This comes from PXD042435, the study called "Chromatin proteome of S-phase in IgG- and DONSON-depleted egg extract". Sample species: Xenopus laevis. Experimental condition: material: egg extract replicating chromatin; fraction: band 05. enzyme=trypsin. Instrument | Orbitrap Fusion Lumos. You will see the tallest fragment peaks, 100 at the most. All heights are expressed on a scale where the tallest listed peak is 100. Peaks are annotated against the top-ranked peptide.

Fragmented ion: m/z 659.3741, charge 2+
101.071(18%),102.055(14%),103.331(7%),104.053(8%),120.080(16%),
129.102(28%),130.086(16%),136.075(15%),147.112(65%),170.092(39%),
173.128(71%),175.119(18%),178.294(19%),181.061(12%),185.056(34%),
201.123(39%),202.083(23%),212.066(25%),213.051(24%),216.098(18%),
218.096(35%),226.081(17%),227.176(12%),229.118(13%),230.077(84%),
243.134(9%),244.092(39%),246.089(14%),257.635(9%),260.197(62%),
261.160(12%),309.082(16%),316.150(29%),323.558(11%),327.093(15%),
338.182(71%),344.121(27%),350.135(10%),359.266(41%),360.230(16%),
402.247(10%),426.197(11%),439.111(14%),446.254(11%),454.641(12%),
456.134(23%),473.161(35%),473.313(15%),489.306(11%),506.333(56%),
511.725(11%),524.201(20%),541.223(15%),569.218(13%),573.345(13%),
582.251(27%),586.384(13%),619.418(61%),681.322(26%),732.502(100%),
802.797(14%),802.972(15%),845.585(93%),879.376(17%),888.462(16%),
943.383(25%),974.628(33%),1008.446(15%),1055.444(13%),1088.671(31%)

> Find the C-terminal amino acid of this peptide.
Lysine, i.e. K.

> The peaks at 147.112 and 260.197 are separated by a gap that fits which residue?
Peak-to-peak difference 113.085; matches leucine or isoleucine (L/I), residue mass 113.084.

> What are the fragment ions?
147.112 [y_1], 260.197 [y_2], 359.266 [y_3], 506.333 [y_4], 619.418 [y_5], 732.502 [y_6], 845.585 [y_7], 974.628 [y_8], 1088.671 [y_9], 230.077 [b_2], 344.121 [b_3], 473.161 [b_4], 129.102 [y_1-H2O], 130.086 [y_1-NH3], 489.306 [y_4-NH3], 212.066 [b_2-H2O], 213.051 [b_2-NH3], 327.093 [b_3-NH3], 456.134 [b_4-NH3], 569.218 [b_5-NH3], 681.322 [b_6-H2O], 202.083 [a_2], 216.098 [int. NE-CO], 226.081 [int. NE-H2O], 227.176 [int. LL], 243.134 [int. EL], 244.092 [int. NE], 261.160 [int. LF], 360.230 [int. LFV], 473.313 [int. LLFV], 102.055 [Imm-E], 120.080 [Imm-F]

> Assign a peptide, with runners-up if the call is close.
1. DNNELLLFVLK | 99%

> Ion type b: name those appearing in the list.
b2, b3 and b4.

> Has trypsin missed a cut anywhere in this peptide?
None were missed.

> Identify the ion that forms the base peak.
m/z 732.502 is assigned as y_6, that is, the last 6 residues (LLFVLK), charge 1+.